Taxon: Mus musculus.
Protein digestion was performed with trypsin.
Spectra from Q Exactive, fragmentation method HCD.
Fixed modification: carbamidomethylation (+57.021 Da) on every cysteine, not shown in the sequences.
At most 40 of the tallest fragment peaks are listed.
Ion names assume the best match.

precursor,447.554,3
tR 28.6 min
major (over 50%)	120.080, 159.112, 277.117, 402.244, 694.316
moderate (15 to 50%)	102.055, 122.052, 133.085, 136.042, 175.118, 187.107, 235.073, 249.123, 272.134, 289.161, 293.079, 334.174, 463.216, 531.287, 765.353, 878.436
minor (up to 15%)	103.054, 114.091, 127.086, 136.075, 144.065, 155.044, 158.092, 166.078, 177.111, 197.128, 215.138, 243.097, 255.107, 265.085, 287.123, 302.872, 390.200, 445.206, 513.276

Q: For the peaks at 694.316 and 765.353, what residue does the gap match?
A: The match is alanine (A): gap 71.037, residue mass 71.037.

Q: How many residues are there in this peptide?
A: Residue count: 11.

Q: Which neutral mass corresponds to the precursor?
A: 1339.640 Da. Working: subtract the proton mass 1.00728 from the m/z, then multiply by 3.

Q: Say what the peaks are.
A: 175.118 y1 | 289.161 y2 | 402.244 y3 | 531.287 y4 | 694.316 y5 | 765.353 y6 | 878.436 y7 | 187.107 b2 | 334.174 b3 | 463.216 b4 | 158.092 y1-NH3 | 272.134 y2-NH3 | 513.276 y4-H2O | 445.206 b4-H2O | 159.112 a2 | 235.073 int. AM[+31.9898] | 249.123 int. FE-CO | 265.085 int. M[+31.9898]E-CO | 277.117 int. FE | 293.079 int. M[+31.9898]E | 390.200 int. FEI | 102.055 immonium E | 120.080 immonium F

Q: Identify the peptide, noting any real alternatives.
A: {"SVFEIAM[+31.9898]ELNR": "90%"}